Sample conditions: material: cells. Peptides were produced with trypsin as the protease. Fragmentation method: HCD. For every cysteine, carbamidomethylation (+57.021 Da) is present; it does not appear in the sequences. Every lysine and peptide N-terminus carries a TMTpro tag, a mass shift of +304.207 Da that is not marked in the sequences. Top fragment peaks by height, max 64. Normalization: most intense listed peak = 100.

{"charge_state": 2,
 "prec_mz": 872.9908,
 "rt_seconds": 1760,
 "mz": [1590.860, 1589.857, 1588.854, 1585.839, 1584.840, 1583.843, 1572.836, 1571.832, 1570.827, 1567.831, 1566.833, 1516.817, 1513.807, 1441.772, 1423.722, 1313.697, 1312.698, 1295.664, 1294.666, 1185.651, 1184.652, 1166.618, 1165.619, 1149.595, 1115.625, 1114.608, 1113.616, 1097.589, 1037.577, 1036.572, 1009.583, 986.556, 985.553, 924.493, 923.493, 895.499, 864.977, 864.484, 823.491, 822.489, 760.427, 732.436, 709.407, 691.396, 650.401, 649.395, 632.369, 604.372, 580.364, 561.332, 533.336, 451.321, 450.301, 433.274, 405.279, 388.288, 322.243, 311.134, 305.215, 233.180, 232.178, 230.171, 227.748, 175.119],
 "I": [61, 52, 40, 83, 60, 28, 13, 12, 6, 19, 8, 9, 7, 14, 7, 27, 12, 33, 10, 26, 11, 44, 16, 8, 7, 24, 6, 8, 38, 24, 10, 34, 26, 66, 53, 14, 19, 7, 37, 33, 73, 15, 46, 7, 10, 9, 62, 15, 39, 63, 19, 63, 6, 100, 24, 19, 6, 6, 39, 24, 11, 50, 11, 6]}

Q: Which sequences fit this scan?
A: QQAQYLEEK
Probability correct: 99%

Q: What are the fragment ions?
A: y1 at 451.321, y2 at 580.364, y3 at 709.407, y4 at 822.489, y5 at 985.553, y6 at 1113.616, y7 at 1184.652, y8 at 1312.698, b1 at 433.274, b2 at 561.332, b3 at 632.369, b4 at 760.427, b5 at 923.493, b6 at 1036.572, b7 at 1165.619, b8 at 1294.666, y3-H2O at 691.396, a1 at 405.279, a2 at 533.336, a3 at 604.372, a4 at 732.436, a5 at 895.499, precursor-NH3 2+ at 864.484, tag ion at 305.215